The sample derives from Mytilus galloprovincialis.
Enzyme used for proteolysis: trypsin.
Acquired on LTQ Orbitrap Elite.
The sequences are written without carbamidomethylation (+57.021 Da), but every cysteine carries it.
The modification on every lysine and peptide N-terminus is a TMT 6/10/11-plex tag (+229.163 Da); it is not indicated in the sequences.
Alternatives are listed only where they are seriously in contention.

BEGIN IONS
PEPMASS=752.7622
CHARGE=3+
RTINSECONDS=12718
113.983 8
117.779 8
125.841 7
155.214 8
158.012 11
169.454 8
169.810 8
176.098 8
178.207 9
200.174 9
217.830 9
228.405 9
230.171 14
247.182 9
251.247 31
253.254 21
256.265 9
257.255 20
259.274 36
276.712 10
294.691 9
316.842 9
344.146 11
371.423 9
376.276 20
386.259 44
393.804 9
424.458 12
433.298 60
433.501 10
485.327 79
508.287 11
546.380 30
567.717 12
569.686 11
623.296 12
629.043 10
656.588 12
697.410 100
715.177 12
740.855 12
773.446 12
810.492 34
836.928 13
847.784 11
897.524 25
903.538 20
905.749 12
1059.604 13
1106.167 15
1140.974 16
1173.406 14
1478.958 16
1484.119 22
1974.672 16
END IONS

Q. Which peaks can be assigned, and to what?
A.
ion	m/z
tag ion	230.171
internal LDD	344.146
y1	376.276
b2	386.259
y2	433.298
b3	485.327
y3	546.380
b5	697.410
b6	810.492
b7	897.524
y6	903.538

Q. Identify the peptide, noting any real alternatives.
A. GVVPDISLDDLDELLGK (very high, 99%)